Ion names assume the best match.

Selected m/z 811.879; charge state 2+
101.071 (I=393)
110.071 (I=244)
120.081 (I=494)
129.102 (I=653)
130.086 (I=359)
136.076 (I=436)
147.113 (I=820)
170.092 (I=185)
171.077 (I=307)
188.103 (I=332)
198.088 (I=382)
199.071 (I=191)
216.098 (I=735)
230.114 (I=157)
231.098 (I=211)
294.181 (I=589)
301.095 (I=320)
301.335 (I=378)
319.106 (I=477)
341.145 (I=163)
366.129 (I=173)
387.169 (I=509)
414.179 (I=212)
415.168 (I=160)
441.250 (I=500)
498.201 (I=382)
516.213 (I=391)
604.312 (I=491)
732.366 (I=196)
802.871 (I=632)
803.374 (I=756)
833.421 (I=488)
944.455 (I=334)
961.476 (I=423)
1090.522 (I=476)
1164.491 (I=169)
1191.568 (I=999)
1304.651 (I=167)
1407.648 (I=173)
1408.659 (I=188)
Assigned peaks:
m/z 147.113: y1
m/z 294.181: y2
m/z 441.250: y3
m/z 604.312: y4
m/z 732.366: y5
m/z 833.421: y6
m/z 961.476: y7
m/z 1090.522: y8
m/z 1191.568: y9
m/z 1304.651: y10
m/z 1407.648: y11
m/z 216.098: b2
m/z 319.106: b3
m/z 129.102: y1-H2O
m/z 130.086: y1-NH3
m/z 944.455: y7-NH3
m/z 198.088: b2-H2O
m/z 199.071: b2-NH3
m/z 301.095: b3-H2O
m/z 414.179: b4-H2O
m/z 415.168: b4-NH3
m/z 516.213: b5-NH3
m/z 1164.491: b10-H2O
m/z 101.071: a1
m/z 188.103: a2
m/z 802.871: prec-H2O++
m/z 803.374: prec-NH3++
m/z 230.114: internal QT
m/z 231.098: internal TE
m/z 120.081: immonium F
m/z 136.076: immonium Y
m/z 1408.659: y11 isotope
Putative peptide: QSCITEQTQYFFK - confident
Formula: C73H107N17O23S; Monoisotopic mass: 1621.7446 Da; Explained intensity: 85%; Cleavages seen: 11 of 12; Protein match: Voltage-dependent calcium channel subunit alpha-2/delta-1 (Cacna2d1, O08532); Species: Mus musculus; Precursor neutral mass: 1621.743 Da; Order not fixed by the main ion series: Q1-S2

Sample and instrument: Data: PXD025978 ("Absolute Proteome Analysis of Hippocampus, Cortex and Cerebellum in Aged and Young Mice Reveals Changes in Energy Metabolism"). This one is from Mus musculus. Sample details: strain: C57BL/10J; extract: SDS lysate, MED FASP LysC and trypsin digest. Protease: trypsin. Note that the data were acquired on Q Exactive HF with HCD fragmentation.